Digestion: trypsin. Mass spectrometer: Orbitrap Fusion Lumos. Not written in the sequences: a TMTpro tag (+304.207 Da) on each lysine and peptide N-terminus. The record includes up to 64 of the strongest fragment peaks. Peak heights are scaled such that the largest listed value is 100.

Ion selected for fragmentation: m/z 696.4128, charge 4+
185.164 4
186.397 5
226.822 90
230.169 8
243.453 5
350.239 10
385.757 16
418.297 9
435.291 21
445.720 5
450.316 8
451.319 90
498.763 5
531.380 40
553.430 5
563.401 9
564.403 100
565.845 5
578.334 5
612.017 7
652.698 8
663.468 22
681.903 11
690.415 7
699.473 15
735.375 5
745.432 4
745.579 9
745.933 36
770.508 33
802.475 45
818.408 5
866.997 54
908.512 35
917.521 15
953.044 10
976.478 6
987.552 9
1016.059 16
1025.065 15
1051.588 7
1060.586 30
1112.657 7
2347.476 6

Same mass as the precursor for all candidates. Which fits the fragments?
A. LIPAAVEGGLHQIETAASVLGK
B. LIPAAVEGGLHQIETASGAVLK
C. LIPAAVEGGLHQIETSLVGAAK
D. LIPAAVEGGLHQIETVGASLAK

(B)

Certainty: very high, 99%
Ion assignments:
418.297: b1
451.319: y1
531.380: b2
564.403: y2
663.468: y3
681.903: b11++
699.473: b4
745.933: b12++
770.508: b5
802.475: b13++
866.997: b14++
908.512: b15-H2O++
917.521: b15++
953.044: b16++
987.552: b17-H2O++
1016.059: b18-H2O++
1025.065: b18++
1051.588: b19-H2O++
1060.586: b19++
1112.657: b9